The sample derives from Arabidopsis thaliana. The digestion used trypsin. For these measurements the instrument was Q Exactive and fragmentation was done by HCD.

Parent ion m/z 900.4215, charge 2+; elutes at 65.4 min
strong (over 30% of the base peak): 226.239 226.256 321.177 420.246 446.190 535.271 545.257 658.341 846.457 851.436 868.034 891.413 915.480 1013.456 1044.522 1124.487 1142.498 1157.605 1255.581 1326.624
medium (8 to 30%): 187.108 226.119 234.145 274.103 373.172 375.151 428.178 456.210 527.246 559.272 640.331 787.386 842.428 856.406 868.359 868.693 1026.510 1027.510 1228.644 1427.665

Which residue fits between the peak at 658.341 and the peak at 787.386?
The spacing comes out at 129.045. That corresponds to glutamate (E), residue mass 129.043.

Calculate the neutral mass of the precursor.
1798.828 Da, obtained as 2 × (m/z − 1.00728).

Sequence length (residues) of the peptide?
The peptide has 17 residues.

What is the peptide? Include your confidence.
VSGETAIES(ph)PTIDVSSK (confidence 98%)

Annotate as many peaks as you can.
{"234.15": "y2 +SK", "321.18": "y3 +S", "420.25": "y4 +V", "535.27": "y5 +D", "846.46": "y8 +PTI", "1013.46": "y9 +S(ph)", "1142.50": "y10 +E", "1255.58": "y11 +I", "1326.62": "y12 +A", "1427.67": "y13 +T", "187.11": "b2 +VS", "373.17": "b4 +GE", "545.26": "b6 +TA", "658.34": "b7 +I", "787.39": "b8 +E", "915.48": "y9-H3PO4", "1044.52": "y10-H3PO4", "1124.49": "y10-H2O", "1157.61": "y11-H3PO4", "1228.64": "y12-H3PO4", "226.12": "b3-H2O", "456.21": "b5-H2O", "527.25": "b6-H2O", "640.33": "b7-H2O", "856.41": "b9-H3PO4", "851.44": "precursor-H3PO4(2+)", "891.41": "precursor-H2O(2+)", "274.10": "internal-SGE", "375.15": "internal-SGET"}

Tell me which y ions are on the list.
y2, y3, y4, y5, y8, y9, y10, y11, y12 and y13.